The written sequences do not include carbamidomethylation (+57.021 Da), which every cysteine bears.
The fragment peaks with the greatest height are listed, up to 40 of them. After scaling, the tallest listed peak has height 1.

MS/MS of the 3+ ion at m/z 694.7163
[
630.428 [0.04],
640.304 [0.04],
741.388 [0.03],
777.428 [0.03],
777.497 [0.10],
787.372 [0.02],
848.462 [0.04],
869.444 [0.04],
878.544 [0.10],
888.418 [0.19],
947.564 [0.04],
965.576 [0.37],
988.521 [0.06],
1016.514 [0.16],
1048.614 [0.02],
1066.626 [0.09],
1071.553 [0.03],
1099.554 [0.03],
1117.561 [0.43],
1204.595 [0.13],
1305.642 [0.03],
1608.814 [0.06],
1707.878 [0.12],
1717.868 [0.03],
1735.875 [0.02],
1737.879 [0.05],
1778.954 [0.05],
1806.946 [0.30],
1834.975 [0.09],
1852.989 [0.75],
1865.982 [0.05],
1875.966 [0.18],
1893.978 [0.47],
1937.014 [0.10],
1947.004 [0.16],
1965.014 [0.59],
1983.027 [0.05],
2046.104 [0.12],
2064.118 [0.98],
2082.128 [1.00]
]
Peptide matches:
1) VISPLDYEVTSVYKLTVR 0.60
2) something unlisted 0.40
Neutral mass: 2081.127 Da
Interpreted peaks: 878.544: y(7), 947.564: y(8)-H2O, 965.576: y(8), 988.521: a(9), 1016.514: b(9), 1048.614: y(9)-H2O, 1066.626: y(9), 1099.554: b(10)-H2O, 1117.561: b(10), 1204.595: b(11), 1707.878: b(15), 1852.989: y(16)-NH3, 1983.027: y(17), 2082.128: parent

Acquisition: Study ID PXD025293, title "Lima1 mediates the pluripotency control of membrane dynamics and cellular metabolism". The sample was obtained from Mus musculus. The sample: treatment: proximity-dependent biotinylation of Lima1 interactors; extract: anti-biotin antibody enrichment of biotinylated peptides. Digestion of the proteins employed trypsin. The mass spectrometer was timsTOF Pro. Fragments with a clear isotope pattern were recalculated as singly charged ions.